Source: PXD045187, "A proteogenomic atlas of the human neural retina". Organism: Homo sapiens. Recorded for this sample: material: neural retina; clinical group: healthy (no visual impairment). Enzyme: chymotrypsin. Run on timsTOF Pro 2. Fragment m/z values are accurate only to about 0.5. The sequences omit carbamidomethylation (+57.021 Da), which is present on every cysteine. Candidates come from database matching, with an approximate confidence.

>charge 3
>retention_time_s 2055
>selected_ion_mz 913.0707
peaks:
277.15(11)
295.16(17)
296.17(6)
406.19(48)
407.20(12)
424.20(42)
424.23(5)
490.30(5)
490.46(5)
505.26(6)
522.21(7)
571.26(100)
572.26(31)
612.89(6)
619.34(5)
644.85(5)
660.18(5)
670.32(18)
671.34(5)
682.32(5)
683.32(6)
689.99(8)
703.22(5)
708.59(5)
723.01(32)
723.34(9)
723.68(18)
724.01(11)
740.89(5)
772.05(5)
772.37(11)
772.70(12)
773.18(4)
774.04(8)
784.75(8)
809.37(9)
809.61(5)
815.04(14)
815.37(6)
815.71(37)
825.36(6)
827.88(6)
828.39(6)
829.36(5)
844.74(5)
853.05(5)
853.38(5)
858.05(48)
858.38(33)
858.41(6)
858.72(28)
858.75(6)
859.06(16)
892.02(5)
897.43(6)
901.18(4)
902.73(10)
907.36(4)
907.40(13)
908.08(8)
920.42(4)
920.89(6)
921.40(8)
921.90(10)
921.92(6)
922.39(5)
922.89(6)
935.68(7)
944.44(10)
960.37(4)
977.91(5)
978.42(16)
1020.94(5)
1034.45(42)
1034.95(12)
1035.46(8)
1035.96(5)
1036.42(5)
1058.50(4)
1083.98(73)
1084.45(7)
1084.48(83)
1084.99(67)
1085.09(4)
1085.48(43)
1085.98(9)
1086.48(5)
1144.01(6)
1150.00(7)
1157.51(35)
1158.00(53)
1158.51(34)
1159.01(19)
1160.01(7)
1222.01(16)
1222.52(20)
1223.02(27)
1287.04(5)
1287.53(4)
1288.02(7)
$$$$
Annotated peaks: 277.15 y2-H2O; 295.16 y2; 406.19 y3-H2O; 407.20 y3-H2O 13C; 424.20 y3; 571.26 y4; 572.26 y4 13C; 670.32 y5; 671.34 y5 13C; 682.32 b12++; 723.01 b19+++; 772.37 b20+++; 815.04 b21+++; 827.88 b14++; 897.43 y7; 907.40 precursor-H2O+++; 920.89 b16++; 944.44 y16++; 978.42 b17++; 1034.45 b18++; 1084.48 b19++; 1158.00 b20++; 1222.52 b21++
Top candidate: M[Oxidation]HPQPEDPAKESYQDANLVFEEF
How sure: 0.90
Formula: C121H173N29O42S
Calculated mass: 2736.2014 Da
Mass error: -4.0 ppm
Explained intensity: 40%
Bonds covered: 9 of 22
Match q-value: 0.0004
Protein match: S-arrestin (SAG, P10523)
Taxon: Homo sapiens
Neutral mass: 2736.190 Da